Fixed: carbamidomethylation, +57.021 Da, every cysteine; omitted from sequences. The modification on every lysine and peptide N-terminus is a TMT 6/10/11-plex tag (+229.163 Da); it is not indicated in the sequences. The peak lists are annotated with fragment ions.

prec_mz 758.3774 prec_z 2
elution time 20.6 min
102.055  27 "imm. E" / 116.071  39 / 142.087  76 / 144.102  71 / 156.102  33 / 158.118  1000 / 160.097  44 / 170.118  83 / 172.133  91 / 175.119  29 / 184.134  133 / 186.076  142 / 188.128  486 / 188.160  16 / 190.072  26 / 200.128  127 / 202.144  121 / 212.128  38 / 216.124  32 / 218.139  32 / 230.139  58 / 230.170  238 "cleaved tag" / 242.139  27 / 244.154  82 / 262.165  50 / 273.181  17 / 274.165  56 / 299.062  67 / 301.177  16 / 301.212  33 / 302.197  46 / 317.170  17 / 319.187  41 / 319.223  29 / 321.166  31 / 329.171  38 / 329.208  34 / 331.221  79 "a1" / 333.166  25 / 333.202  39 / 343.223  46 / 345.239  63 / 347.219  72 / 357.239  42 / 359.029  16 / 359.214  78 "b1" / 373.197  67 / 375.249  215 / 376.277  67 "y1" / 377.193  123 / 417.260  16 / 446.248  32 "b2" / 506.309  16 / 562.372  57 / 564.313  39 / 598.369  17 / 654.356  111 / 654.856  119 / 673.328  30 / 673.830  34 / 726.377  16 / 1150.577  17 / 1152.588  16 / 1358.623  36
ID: ESYCENQK
Estimated probability: 85%
Elemental formula: C58[13C]8H104N14[15N]2O22S; Calculated monoisotopic mass: 1514.7441 Da; Explained intensity: 10%; Cleavages seen: 3 of 7; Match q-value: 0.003; Source protein: Bromodomain-containing protein 1 (Brd1, G5E8P1); Residues: 196-203; Organism: Mus musculus; Measured neutral mass: 1514.740 Da; Order not shown by the fragments: Y3-Q7

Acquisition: Taxonomy: Mus musculus. The sample: strain: C57BL/6 background; material: tibialis anterior muscle; health: mixed: healthy and Duchenne muscular dystrophy models; time: 16 weeks of age; multiplexed genotypes: wild type, mdx, mdx52 (3 mice each); fraction: IEF fraction 47. The proteins had been digested by trypsin. Acquired on Q Exactive with HCD.